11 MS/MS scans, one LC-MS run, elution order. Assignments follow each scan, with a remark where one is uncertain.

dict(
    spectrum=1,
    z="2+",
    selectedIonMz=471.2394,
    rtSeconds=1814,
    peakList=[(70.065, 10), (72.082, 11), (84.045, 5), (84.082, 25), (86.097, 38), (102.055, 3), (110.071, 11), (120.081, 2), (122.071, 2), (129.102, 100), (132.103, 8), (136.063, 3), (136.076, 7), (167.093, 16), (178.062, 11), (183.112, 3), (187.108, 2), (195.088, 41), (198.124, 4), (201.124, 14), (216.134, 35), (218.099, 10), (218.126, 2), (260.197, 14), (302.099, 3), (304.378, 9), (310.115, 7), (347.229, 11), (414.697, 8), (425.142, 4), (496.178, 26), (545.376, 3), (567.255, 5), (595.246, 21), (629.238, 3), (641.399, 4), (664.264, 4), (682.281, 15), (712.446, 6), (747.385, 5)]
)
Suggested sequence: GHDDAVSKI, 99%
Matched intensity: 60% | Backbone bonds with an ion: 7 of 8 | Taxon: Homo sapiens
Peak identities: b2 at 195.088 | imm. L/I at 86.097 | int SK at 216.134 | b5 at 496.178 | imm. K-17 at 84.082 | b6 at 595.246 | a2 at 167.093 | b7 at 682.281 | y2 at 260.197 | y3 at 347.229 | imm. H at 110.071 | imm. V at 72.082 | y1 at 132.103 | b3 at 310.115 | a6 at 567.255 | y7 at 747.385 | b4 at 425.142 | int SK-18 at 198.124 | b7-18 at 664.264 | int DDA at 302.099 | int VS at 187.108

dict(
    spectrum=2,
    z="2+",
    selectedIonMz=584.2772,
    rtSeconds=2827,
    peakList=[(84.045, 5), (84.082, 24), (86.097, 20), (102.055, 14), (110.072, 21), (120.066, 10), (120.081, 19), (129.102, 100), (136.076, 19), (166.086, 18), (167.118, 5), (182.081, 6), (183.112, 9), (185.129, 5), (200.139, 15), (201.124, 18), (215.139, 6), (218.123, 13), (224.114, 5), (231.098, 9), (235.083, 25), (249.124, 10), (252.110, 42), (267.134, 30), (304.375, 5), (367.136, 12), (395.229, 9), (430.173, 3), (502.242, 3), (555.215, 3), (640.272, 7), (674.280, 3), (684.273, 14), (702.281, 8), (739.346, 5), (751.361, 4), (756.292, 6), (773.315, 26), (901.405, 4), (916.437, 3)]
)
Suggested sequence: NHDTSFAKTF, 99%
Matched intensity: 52% | Backbone bonds with an ion: 7 of 9 | Taxon: Homo sapiens
Peak identities: b2 at 252.110 | y2 at 267.134 | b7 at 773.315 | b2-17 at 235.083 | imm. K-17 at 84.082 | imm. H at 110.072 | imm. F at 120.081 | y1 at 166.086 | int AK at 200.139 | b6-18 at 684.273 | b3 at 367.136 | y2-18 at 249.124 | y3 at 395.229 | b6 at 702.281 | b7-17 at 756.292 | a2 at 224.114 | b8 at 901.405 | b5 at 555.215 | y8 at 916.437

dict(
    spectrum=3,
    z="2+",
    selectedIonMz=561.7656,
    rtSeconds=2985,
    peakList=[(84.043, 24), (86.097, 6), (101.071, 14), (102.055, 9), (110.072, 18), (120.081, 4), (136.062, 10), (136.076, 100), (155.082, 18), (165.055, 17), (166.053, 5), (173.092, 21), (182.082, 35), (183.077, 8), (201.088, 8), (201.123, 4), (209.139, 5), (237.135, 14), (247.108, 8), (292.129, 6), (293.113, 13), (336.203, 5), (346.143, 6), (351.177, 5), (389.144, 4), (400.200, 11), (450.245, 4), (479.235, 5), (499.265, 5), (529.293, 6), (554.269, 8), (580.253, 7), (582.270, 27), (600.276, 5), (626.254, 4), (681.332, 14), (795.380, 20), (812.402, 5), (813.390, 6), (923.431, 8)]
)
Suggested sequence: EAYVHVNQY, 99%
Matched intensity: 74% | Backbone bonds with an ion: 4 of 8 | Taxon: Homo sapiens
Peak identities: imm. Y at 136.076 | y1 at 182.082 | b5-18 at 582.270 | a2 at 173.092 | b7-18 at 795.380 | imm. H at 110.072 | imm. Q at 101.071 | int VH at 237.135 | b6-18 at 681.332 | y2-17 at 293.113 | int YVH at 400.200 | a1 at 102.055 | b2-18 at 183.077 | b8-18 at 923.431 | b2 at 201.088 | y2-18 at 292.129 | b7 at 813.390 | b3-18 at 346.143 | int HVN at 351.177 | int YVHV at 499.265 | int HVNQ at 479.235 | int VHV at 336.203 | b5 at 600.276 | int VH-28 at 209.139 | int VHVN at 450.245

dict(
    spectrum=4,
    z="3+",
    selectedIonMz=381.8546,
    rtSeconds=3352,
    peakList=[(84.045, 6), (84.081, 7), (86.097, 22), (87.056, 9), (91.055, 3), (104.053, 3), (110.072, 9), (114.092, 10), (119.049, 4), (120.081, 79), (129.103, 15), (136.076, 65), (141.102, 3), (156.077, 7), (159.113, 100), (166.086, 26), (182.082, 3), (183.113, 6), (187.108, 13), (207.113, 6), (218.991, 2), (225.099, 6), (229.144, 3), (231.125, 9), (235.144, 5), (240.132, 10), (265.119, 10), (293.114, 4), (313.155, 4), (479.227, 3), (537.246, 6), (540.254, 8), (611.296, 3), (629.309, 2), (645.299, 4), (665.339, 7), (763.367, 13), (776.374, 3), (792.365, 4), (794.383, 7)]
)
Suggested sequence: SVYEKHSFF, 99%
Matched intensity: 69% | Backbone bonds with an ion: 6 of 8 | Taxon: Homo sapiens
Peak identities: a2 at 159.113 | imm. F at 120.081 | imm. Y at 136.076 | y1 at 166.086 | b2 at 187.108 | int YE-28 at 265.119 | imm. H at 110.072 | y6 at 794.383 | y5 at 665.339 | imm. K-17 at 84.081 | imm. E-18 at 84.045 | int HS at 225.099 | y4 at 537.246 | int YE at 293.114 | y2 at 313.155 | y7^2 at 479.227 | y6-18 at 776.374

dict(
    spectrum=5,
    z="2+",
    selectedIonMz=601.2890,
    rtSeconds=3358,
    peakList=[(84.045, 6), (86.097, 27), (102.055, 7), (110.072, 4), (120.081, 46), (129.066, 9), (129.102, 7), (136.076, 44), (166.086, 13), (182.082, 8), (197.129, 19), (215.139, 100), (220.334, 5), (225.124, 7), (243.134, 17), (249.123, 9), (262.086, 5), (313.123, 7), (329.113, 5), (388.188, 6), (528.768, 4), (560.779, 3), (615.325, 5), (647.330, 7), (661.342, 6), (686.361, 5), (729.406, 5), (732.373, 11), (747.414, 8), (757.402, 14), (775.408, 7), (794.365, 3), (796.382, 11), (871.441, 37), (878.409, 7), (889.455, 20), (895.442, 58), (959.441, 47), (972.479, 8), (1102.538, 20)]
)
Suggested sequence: EIYARAANM[Oxidation]F, 99%
Matched intensity: 80% | Backbone bonds with an ion: 5 of 9 | Taxon: Homo sapiens
Peak identities: a2 at 215.139 | y8-64 at 895.442 | y8 at 959.441 | imm. F at 120.081 | imm. Y at 136.076 | b8-18 at 871.441 | imm. L/I at 86.097 | b8 at 889.455 | b2 at 243.134 | b7-18 at 757.402 | y1 at 166.086 | y7 at 796.382 | y2-64 at 249.123 | a7 at 747.414 | b7 at 775.408 | b2-18 at 225.124 | a1 at 102.055 | y2 at 313.123 | b3-18 at 388.188 | y6-64 at 661.342 | imm. E-18 at 84.045 | int NM[Oxidation] at 262.086 | b5-18 at 615.325 | b6-18 at 686.361

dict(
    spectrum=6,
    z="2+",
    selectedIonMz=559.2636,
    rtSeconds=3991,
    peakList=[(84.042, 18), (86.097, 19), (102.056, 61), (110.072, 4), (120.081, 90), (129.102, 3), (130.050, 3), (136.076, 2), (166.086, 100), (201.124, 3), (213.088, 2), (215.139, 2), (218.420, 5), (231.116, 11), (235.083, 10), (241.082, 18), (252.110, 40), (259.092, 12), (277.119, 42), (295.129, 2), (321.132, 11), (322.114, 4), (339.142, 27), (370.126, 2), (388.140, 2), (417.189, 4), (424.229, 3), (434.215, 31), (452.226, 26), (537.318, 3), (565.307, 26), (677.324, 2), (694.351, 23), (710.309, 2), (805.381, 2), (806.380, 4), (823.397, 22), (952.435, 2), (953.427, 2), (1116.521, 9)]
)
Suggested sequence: NHSIIEEEF, 99%
Matched intensity: 89% | Backbone bonds with an ion: 7 of 8 | Taxon: Homo sapiens
Peak identities: y1 at 166.086 | imm. F at 120.081 | imm. E at 102.056 | y2-18 at 277.119 | b2 at 252.110 | b4-18 at 434.215 | b3 at 339.142 | b5 at 565.307 | b4 at 452.226 | b6 at 694.351 | b7 at 823.397 | imm. L/I at 86.097 | int EE-18 at 241.082 | int EE at 259.092 | b3-18 at 321.132 | b2-17 at 235.083 | imm. H at 110.072 | b3-17 at 322.114 | a4 at 424.229 | int SI at 201.124 | a5 at 537.318 | b6-17 at 677.324 | b7-18 at 805.381 | y2 at 295.129 | b8 at 952.435

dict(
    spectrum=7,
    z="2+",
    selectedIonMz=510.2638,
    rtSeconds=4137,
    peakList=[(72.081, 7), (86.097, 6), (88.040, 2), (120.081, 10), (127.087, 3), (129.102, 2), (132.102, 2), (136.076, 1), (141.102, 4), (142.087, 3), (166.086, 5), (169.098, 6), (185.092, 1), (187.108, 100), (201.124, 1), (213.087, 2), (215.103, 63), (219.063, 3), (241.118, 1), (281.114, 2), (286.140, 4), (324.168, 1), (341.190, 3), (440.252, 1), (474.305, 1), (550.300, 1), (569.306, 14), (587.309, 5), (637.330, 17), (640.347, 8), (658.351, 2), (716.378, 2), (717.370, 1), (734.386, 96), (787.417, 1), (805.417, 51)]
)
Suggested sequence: DVAPSRLDF, 99%
Matched intensity: 91% | Backbone bonds with an ion: 6 of 8
Peak identities: a2 at 187.108 | y6 at 734.386 | b2 at 215.103 | y7 at 805.417 | y5 at 637.330 | int PSRLD at 569.306 | imm. F at 120.081 | imm. V at 72.081 | imm. L/I at 86.097 | int AP at 169.098 | y1 at 166.086 | b3 at 286.140 | int AP-28 at 141.102 | a1 at 88.040 | y6-18 at 716.378 | y2 at 281.114 | y7-18 at 787.417 | int PS at 185.092 | y4 at 550.300

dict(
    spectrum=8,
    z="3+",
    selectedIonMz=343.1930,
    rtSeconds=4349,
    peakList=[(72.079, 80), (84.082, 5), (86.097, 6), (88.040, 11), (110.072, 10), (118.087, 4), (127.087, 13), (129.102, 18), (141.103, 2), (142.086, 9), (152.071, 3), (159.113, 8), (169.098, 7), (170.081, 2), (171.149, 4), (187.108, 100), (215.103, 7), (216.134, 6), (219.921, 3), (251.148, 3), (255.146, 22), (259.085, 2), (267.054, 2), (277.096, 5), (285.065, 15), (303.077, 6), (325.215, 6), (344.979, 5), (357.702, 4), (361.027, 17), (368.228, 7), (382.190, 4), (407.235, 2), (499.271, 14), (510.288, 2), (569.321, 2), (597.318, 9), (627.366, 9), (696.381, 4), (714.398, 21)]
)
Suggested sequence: DVVSKMLHV, 99%
Matched intensity: 69% | Backbone bonds with an ion: 7 of 8 | Taxon: Homo sapiens
Peak identities: a2 at 187.108 | imm. V at 72.079 | y2 at 255.146 | y6 at 714.398 | y4 at 499.271 | a1 at 88.040 | imm. H at 110.072 | y5 at 627.366 | b2 at 215.103 | y3 at 368.228 | int SK at 216.134 | imm. L/I at 86.097 | imm. K-17 at 84.082 | y6-18 at 696.381 | int MLH at 382.190 | y1 at 118.087 | y6^2 at 357.702 | int LH at 251.148 | int KMLH at 510.288 | y7^2 at 407.235

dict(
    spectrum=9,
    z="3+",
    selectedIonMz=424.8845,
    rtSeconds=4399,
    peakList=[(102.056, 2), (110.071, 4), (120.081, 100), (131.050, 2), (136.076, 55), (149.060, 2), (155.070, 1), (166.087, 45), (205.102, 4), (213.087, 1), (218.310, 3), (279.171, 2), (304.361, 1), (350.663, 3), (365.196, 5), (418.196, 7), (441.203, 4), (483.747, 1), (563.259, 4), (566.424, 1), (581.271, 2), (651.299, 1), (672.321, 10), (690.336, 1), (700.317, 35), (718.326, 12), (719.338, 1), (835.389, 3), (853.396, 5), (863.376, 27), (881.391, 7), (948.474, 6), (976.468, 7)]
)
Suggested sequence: ETVNHHYLLF, 99%
Matched intensity: 87% | Backbone bonds with an ion: 5 of 9 | Taxon: Homo sapiens
Peak identities: imm. F at 120.081 | imm. Y at 136.076 | y1 at 166.087 | b6-18 at 700.317 | b7-18 at 863.376 | b6 at 718.326 | b7 at 881.391 | b8-18 at 976.468 | a7 at 853.396 | b5-18 at 563.259 | b7^2 at 441.203 | imm. H at 110.071 | b6-18^2 at 350.663 | b5 at 581.271 | y2 at 279.171 | a1 at 102.056 | a6 at 690.336 | b2-18 at 213.087

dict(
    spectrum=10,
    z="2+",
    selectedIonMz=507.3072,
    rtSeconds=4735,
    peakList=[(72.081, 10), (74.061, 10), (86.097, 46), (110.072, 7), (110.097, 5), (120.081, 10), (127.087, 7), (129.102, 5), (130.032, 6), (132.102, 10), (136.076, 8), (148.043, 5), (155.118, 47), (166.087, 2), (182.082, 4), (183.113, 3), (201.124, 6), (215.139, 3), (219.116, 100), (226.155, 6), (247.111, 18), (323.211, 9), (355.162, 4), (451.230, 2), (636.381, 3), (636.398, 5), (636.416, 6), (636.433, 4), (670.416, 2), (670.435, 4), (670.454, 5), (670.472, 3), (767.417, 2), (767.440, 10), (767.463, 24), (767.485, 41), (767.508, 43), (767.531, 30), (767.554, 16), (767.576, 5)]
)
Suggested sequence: M[Oxidation]VPPKISLL, 80%; M[Oxidation]VPKLLSPL, 5%; something unlisted, 15%
Peak identities (best match): a2 at 219.116 | imm. L/I at 86.097 | y7 at 767.508 | b2 at 247.111 | imm. V at 72.081 | y1 at 132.102 | int PPK at 323.211 | int IS at 201.124 | int PK at 226.155 | y6 at 670.454 | b2-64 at 183.113

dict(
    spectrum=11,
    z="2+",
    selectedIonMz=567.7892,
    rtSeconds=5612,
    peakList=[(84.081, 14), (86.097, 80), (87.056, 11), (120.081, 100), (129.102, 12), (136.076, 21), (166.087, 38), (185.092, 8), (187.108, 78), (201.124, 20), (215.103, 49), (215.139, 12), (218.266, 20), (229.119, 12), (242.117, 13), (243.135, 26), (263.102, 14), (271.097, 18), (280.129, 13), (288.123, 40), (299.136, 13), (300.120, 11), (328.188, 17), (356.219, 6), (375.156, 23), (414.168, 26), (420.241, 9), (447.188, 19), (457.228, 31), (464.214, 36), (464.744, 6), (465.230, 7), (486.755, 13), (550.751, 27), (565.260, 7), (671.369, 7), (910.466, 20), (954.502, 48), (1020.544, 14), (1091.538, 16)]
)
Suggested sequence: DVIELTPSNF, 99%
Matched intensity: 59% | Backbone bonds with an ion: 7 of 9 | Taxon: Homo sapiens
Peak identities: imm. F at 120.081 | imm. L/I at 86.097 | a2 at 187.108 | b2 at 215.103 | y1 at 166.087 | y4 at 464.214 | b4 at 457.228 | int IE at 243.135 | y4-17 at 447.188 | b3 at 328.188 | y2-17 at 263.102 | int PSN at 299.136 | y2 at 280.129 | int LT at 215.139 | imm. N at 87.056 | int PS at 185.092 | b6 at 671.369 | y5 at 565.260 | int IEL at 356.219

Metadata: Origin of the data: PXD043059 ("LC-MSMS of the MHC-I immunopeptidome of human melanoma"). Sample: Homo sapiens. Sample conditions: extract: MHC class I immunoprecipitated peptides. The spectra come from peptides that were not subjected to protease digestion. The instrument used was orbitrap.